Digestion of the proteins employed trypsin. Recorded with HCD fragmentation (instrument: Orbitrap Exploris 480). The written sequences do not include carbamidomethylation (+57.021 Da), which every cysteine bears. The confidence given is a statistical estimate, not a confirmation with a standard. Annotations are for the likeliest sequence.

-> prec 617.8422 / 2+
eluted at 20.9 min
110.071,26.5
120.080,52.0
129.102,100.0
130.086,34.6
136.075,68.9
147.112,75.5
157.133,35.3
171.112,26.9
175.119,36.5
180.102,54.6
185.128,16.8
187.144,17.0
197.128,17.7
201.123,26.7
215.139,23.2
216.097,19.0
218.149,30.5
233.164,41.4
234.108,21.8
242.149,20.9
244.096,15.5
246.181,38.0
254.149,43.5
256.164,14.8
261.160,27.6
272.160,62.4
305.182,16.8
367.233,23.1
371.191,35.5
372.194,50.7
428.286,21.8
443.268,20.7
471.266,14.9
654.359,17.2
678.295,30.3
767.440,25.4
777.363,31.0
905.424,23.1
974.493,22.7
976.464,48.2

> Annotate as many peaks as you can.
147.112 [y1]; 218.149 [y2]; 305.182 [y3]; 654.359 [b6]; 767.440 [b7]; 129.102 [y1-H2O]; 130.086 [y1-NH3]; 201.123 [y2-NH3]; 136.075 [imm(Y)]

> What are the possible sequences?
RLPGETIYSAK
ID confidence: 0.99

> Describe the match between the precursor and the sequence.
The theoretical m/z is 617.8431, which gives an error of -1.5 ppm.

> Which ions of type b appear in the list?
b6 and b7.

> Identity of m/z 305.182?
mz=305.182; ion=y3; description=the last 3 residues (SAK), charge 1+

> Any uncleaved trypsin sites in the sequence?
No cut occurred after R1, so the count is 1.